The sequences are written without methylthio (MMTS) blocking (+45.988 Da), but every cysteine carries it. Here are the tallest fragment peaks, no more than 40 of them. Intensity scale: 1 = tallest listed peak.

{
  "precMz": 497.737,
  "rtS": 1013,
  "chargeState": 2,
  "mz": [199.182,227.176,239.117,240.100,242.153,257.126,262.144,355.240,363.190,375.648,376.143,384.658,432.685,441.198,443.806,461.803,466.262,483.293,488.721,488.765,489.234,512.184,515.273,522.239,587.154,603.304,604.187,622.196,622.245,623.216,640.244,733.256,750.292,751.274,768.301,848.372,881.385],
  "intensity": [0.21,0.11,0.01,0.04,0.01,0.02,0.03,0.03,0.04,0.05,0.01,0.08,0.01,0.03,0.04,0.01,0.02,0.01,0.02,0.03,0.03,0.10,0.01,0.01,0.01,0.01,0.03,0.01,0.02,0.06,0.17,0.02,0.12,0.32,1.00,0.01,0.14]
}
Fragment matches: 262.144 -> y2; 363.190 -> y3; 512.184 -> y4; 640.244 -> y5; 768.301 -> y6; 384.658 -> y6++; 881.385 -> y7; 441.198 -> y7++; 227.176 -> b2; 355.240 -> b3; 483.293 -> b4; 848.372 -> b7; 622.245 -> y5-H2O; 623.216 -> y5-NH3; 750.292 -> y6-H2O; 751.274 -> y6-NH3; 375.648 -> y6-H2O++; 376.143 -> y6-NH3++; 432.685 -> y7-NH3++; 466.262 -> b4-NH3; 199.182 -> a2; 489.234 -> p-NH3++; 242.153 -> IQ internal; 257.126 -> QQ internal
Peptide matches:
1. LIQQCTDK - 99%
Elemental formula: C40H71N11O14S2; Cleavages seen: 7 of 7; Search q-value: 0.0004

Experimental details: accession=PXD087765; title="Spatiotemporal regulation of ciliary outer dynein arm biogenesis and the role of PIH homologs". Sample species: Trypanosoma brucei. Sample details: genotype: PIH1D1 RNAi knockdown. Protease for the digest: trypsin. Measurements were performed with TripleTOF 5600 as the instrument.